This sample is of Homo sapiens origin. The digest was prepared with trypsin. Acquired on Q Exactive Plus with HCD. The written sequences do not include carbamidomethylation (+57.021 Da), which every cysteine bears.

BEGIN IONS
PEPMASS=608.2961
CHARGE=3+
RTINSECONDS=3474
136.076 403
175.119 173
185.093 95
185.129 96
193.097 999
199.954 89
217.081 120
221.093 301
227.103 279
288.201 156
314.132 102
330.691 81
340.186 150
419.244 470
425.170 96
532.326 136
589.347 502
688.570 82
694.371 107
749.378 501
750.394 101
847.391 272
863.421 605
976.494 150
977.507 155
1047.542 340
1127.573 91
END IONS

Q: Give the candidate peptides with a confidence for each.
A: GYESPEIALNCGIMLR (near certain, 99%)

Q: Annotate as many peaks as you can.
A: Y immonium (136.076); y1+ (175.119); int(SP) (185.093); int(IA) (185.129); a2+ (193.097); int(ES) (217.081); b2+ (221.093); int(PE) (227.103); y2+ (288.201); int(ESP) (314.132); int(PEI) (340.186); y3+ (419.244); y4+ (532.326); y5+ (589.347); y6+ (749.378); y7+ (863.421); y9+ (1047.542)

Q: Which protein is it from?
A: Calcium-binding protein 39 (CAB39, Q9Y376), residues 133 to 148.

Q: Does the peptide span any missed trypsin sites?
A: The peptide contains none.

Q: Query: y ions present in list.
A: y1, y2, y3, y4, y5, y6, y7 and y9.